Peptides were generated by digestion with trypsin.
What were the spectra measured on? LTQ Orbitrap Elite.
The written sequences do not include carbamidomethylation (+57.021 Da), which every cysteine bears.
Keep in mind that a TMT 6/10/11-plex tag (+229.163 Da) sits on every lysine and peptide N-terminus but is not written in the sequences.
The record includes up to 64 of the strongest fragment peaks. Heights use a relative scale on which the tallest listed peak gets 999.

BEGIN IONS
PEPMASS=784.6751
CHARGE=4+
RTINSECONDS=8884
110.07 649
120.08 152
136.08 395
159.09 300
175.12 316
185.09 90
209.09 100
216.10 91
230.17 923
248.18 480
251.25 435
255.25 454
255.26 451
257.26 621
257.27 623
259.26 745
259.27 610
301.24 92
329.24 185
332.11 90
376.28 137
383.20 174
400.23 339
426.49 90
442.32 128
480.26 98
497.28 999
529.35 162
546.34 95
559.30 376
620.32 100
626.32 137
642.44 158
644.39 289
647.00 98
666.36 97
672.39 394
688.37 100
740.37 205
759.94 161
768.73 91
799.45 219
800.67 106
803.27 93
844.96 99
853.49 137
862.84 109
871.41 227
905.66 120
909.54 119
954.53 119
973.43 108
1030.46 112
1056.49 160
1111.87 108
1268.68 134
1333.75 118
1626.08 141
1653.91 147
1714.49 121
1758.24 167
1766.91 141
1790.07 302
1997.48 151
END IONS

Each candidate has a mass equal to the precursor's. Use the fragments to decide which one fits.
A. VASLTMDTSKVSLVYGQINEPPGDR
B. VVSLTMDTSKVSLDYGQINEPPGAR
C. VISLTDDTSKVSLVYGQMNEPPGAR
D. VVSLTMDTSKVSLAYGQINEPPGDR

C.

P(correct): 0.99
Peak identities: 136.08 [imm(Y)], 175.12 [y1], 230.17 [whole tag], 301.24 [a1], 329.24 [b1], 332.11 [internal TDD], 383.20 [y4-17], 400.23 [y4], 442.32 [b2], 480.26 [y5-17], 497.28 [y5], 529.35 [b3], 546.34 [internal TSK], 626.32 [y6], 642.44 [b4], 740.37 [y7], 759.94 [b10(2+)], 871.41 [y8], 909.54 [b13(2+)], 1056.49 [y10]